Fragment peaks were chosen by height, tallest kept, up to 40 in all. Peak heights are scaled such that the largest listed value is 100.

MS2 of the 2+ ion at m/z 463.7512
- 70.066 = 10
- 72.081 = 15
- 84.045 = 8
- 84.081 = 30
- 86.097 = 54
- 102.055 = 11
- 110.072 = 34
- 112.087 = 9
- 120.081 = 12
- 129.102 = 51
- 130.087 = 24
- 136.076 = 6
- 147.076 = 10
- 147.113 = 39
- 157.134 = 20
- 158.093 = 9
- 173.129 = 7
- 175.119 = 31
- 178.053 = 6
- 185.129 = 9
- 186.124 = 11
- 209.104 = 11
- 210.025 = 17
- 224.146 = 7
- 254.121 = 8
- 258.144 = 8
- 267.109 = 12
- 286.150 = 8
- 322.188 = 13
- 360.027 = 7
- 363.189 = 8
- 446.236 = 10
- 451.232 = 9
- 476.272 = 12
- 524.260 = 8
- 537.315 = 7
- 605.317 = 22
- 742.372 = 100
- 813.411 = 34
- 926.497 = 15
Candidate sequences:
  LAHELSEK, probability 99%
Mods: none
Mass error: +1.0 ppm
Explained intensity: 72%
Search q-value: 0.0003
From protein: Endonuclease NBR9 (NBR9, Q08954)
Location: 58-65
Neutral mass: 925.488 Da
Order taken from the database: S6-E7
What each peak is:
- 70.066 = 10 ?
- 72.081 = 15 ?
- 84.045 = 8 E-H2O immonium
- 84.081 = 30 K-NH3 immonium
- 86.097 = 54 L/I immonium
- 102.055 = 11 E immonium
- 110.072 = 34 H immonium
- 112.087 = 9 ?
- 120.081 = 12 ?
- 129.102 = 51 y1-H2O
- 130.087 = 24 y1-NH3
- 136.076 = 6 ?
- 147.076 = 10 ?
- 147.113 = 39 y1
- 157.134 = 20 a2
- 158.093 = 9 ?
- 173.129 = 7 ?
- 175.119 = 31 ?
- 178.053 = 6 ?
- 185.129 = 9 b2
- 186.124 = 11 ?
- 209.104 = 11 internal AH
- 210.025 = 17 ?
- 224.146 = 7 ?
- 254.121 = 8 ?
- 258.144 = 8 y2-H2O
- 267.109 = 12 internal HE
- 286.150 = 8 ?
- 322.188 = 13 b3
- 360.027 = 7 ?
- 363.189 = 8 y3
- 446.236 = 10 ?
- 451.232 = 9 b4
- 476.272 = 12 y4
- 524.260 = 8 ?
- 537.315 = 7 ?
- 605.317 = 22 y5
- 742.372 = 100 y6
- 813.411 = 34 y7
- 926.497 = 15 parent

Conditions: The study's record names Chlamydomonas reinhardtii and Saccharomyces cerevisiae. The sample: material: cell lysate; medium: full medium with 2% glucose; extract: GFP-Trap co-immunoprecipitation, on-bead tryptic digest. Cleaved with trypsin. Spectrometer: Q Exactive HF. Charge deconvolution was applied to those fragments whose charge was readable.